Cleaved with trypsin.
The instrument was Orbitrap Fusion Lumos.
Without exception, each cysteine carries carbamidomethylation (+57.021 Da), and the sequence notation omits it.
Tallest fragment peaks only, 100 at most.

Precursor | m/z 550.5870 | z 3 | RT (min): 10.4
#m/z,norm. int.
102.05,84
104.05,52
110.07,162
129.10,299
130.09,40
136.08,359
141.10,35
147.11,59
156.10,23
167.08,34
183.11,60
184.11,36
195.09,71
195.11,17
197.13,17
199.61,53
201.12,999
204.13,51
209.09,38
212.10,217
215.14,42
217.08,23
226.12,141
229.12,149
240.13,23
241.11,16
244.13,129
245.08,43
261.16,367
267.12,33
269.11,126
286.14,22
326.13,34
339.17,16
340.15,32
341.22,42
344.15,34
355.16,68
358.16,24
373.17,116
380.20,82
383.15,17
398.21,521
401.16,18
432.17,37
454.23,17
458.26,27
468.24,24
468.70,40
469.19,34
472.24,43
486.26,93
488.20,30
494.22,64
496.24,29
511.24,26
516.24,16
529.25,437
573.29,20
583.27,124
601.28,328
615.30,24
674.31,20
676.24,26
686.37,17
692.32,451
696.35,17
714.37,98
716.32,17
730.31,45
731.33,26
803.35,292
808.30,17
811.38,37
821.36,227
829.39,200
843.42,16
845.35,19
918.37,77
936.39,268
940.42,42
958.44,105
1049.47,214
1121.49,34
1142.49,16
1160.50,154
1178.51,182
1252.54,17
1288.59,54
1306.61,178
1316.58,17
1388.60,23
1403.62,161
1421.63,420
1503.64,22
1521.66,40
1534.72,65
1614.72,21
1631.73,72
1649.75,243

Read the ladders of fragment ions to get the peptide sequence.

The 3+ precursor at m/z 550.5870 corresponds to a neutral mass of 1648.739 Da.

y series, C-terminal residue first, counted from water plus a proton (19.018):
y1 147.11: +128.09 = K
y2 204.13: +57.02 = G
y3 261.16: +57.03 = G
y4 398.21: +137.05 = H
y5 529.25: +131.04 = M
y6 692.32: +163.07 = Y
y7 821.36: +129.04 = E
y8 936.39: +115.03 = D
y9 1049.47: +113.08 = L/I
y10 1178.51: +129.04 = E
y11 1306.61: +128.10 = K
y12 1421.63: +115.02 = D
y13 1534.72: +113.09 = L/I
Step from the last y ion to MH+: 115.03 = D

b series, read from the N-terminus, starting from a proton (1.007):
b2 229.12: +228.11 = a gap (could be D + L/I, or E + V, or M + P, in either order)
b3 344.15: +115.03 = D
b4 472.24: +128.09 = K
b5 601.28: +129.04 = E
b6 714.37: +113.09 = L/I
b7 829.39: +115.02 = D
b8 958.44: +129.05 = E
b9 1121.49: +163.05 = Y
b10 1252.54: +131.05 = M
b(n) 1503.64: +251.10 = a gap (could be H + N, in either order)
MH+ minus water minus the last b ion: 128.10 = K

So the match is DLDKELDEYMHGGK, and its mass works out to 1648.740 Da. The mass differences alone cannot distinguish L from I.

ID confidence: very strong, 99%
Annotation:
| m/z | ion |
|---|---|
| 102.05 | imm(E) |
| 104.05 | imm(M) |
| 110.07 | imm(H) |
| 129.10 | y1-H2O |
| 130.09 | y1-NH3 |
| 136.08 | imm(Y) |
| 147.11 | y1 |
| 195.09 | HG internal |
| 199.61 | y4²⁺ |
| 201.12 | a2 |
| 204.13 | y2 |
| 217.08 | DE-CO internal |
| 229.12 | b2 |
| 244.13 | y3-NH3 |
| 245.08 | DE internal |
| 261.16 | y3 |
| 326.13 | MHG internal |
| 344.15 | b3 |
| 355.16 | DKE-H2O internal |
| 373.17 | DKE internal |
| 380.20 | y4-H2O |
| 383.15 | MHGG internal |
| 398.21 | y4 |
| 432.17 | YMH internal |
| 454.23 | b4-H2O |
| 468.70 | y8²⁺ |
| 472.24 | b4 |
| 486.26 | LDKE internal |
| 516.24 | y9-H2O²⁺ |
| 529.25 | y5 |
| 573.29 | a5 |
| 583.27 | b5-H2O |
| 601.28 | b5 |
| 686.37 | a6 |
| 692.32 | y6 |
| 696.35 | b6-H2O |
| 714.37 | b6 |
| 803.35 | y7-H2O |
| 811.38 | b7-H2O |
| 821.36 | y7 |
| 829.39 | b7 |
| 918.37 | y8-H2O |
| 936.39 | y8 |
| 940.42 | b8-H2O |
| 958.44 | b8 |
| 1049.47 | y9 |
| 1121.49 | b9 |
| 1160.50 | y10-H2O |
| 1178.51 | y10 |
| 1252.54 | b10 |
| 1288.59 | y11-H2O |
| 1306.61 | y11 |
| 1403.62 | y12-H2O |
| 1421.63 | y12 |
| 1503.64 | b13 |
| 1534.72 | y13 |
| 1649.75 | precursor |